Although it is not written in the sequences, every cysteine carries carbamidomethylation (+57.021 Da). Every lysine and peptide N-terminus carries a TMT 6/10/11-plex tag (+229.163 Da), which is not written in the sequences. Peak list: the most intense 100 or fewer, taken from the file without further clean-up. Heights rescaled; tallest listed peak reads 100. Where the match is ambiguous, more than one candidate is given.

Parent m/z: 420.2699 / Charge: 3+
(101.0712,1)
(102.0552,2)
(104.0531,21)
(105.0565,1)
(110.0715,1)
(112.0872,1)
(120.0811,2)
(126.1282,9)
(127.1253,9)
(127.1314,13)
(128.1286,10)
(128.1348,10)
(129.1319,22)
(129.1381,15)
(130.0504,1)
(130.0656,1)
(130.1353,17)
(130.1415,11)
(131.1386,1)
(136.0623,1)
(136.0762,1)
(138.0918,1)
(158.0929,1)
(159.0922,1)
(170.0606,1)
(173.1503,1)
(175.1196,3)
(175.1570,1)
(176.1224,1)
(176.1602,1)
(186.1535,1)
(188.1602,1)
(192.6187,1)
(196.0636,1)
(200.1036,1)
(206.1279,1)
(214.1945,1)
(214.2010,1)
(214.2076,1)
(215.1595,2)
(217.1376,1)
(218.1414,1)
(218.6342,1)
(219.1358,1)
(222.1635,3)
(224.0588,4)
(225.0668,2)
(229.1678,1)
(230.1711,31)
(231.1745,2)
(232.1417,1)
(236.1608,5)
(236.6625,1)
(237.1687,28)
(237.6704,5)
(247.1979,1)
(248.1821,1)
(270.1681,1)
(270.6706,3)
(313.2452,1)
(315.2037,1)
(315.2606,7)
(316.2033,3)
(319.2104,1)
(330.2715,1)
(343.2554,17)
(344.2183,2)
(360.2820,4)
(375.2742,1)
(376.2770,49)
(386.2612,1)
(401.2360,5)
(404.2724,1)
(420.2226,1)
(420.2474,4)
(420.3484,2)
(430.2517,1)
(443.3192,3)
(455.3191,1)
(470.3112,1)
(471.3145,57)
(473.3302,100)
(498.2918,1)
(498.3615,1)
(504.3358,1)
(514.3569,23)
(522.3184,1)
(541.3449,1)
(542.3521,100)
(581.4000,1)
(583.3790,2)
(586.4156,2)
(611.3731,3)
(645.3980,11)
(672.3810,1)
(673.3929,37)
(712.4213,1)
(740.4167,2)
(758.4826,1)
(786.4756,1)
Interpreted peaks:
imm(Q): 101.0712
imm(M): 104.0531
imm(M) 13C: 105.0565
reporter: 126.1282
reporter: 127.1253
reporter: 127.1314
reporter: 128.1286
reporter: 128.1348
reporter: 129.1319
reporter: 129.1381
reporter: 130.1353
reporter: 130.1415
reporter: 131.1386
int(QA): 200.1036
whole tag: 230.1711
whole tag 13C: 231.1745
y2^2: 237.1687
y2^2 13C: 237.6704
a1: 315.2606
b1: 343.2554
y1: 376.2770
a2: 443.3192
y2-18: 455.3191
b2: 471.3145
y2: 473.3302
a3: 514.3569
b3: 542.3521
y3: 586.4156
a4: 645.3980
b4: 673.3929
a5: 758.4826
b5: 786.4756
First choice: IQAMIPK (confidence 99%)
Chemical formula: C52[13C]8H105N11[15N]2O13S
Bonds covered: 6 of 6
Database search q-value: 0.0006
Source protein: Pulmonary surfactant-associated protein B (SFTPB, P07988)

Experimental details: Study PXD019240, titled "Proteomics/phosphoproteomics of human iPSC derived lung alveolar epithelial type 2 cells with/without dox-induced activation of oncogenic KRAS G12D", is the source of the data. The origin of the sample is Homo sapiens. Experimental condition: strain: iPSC line with NKX2-1 GFP and SFTPC tdTomato reporters; material: iPSC-derived alveolar epithelial type 2 cells; genotype: doxycycline-inducible KRAS G12D in AAVS1; extract: whole proteome; tmt mix: doxycycline vs vehicle. The protein sample was treated with trypsin for digestion. Acquired on Q Exactive HF-X. The software merged each recognised isotope cluster into one peak at charge 1.